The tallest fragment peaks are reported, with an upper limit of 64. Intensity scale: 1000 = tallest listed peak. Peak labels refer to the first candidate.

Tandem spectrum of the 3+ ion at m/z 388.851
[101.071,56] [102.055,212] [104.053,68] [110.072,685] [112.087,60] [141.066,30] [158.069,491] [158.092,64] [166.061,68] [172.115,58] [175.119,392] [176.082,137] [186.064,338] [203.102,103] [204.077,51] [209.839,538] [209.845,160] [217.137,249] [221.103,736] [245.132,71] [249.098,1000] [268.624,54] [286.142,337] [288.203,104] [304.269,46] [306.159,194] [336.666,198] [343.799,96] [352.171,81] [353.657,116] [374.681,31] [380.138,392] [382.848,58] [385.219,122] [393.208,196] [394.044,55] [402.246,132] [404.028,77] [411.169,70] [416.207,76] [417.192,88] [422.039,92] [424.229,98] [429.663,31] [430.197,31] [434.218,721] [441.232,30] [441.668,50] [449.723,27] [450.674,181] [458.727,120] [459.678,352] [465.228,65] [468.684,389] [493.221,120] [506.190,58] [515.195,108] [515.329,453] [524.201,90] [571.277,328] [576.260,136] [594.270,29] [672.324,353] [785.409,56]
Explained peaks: b2 at 249.098 | a2 at 221.103 | y3 at 434.218 | imm H at 110.072 | b3 at 380.138 | y1 at 175.119 | y5 at 672.324 | y4++ at 286.142 | y4 at 571.277 | internal ML-CO at 217.137 | y5++ at 336.666 | y6++ at 393.208 | y2 at 306.159 | b5-H2O at 576.260 | b4 at 493.221 | y7++ at 458.727 | y3-NH3 at 417.192 | y3-H2O at 416.207 | internal ML at 245.132 | imm M at 104.053 | a4 at 465.228 | y1-NH3 at 158.092 | imm R-NH3 at 112.087 | precursor-H2O+++ at 382.848 | y6 at 785.409 | imm Q at 101.071 | b7++ at 430.197 | b5 at 594.270 | y7-H2O++ at 449.723
Candidate: (pyro)-QHMLTHQMR
Match confidence: confident
Also possible: none in contention
Mods: cyclisation to pyroglutamate on the N-terminus; Bonds covered: 7 of 8; From protein: Sal-like protein 1 (SALL1, Q9NSC2)

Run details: organism=Homo sapiens. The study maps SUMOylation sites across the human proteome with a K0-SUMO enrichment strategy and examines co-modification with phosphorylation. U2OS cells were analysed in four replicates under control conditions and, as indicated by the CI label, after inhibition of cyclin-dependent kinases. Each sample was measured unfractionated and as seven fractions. The sample: strain: U2OS; material: cells; extract: SUMO-modified peptides enriched; method: Q Exactive HF, unfractionated; fraction: unfractionated. The enzyme used for digestion was trypsin. The experiment used HCD for fragmentation.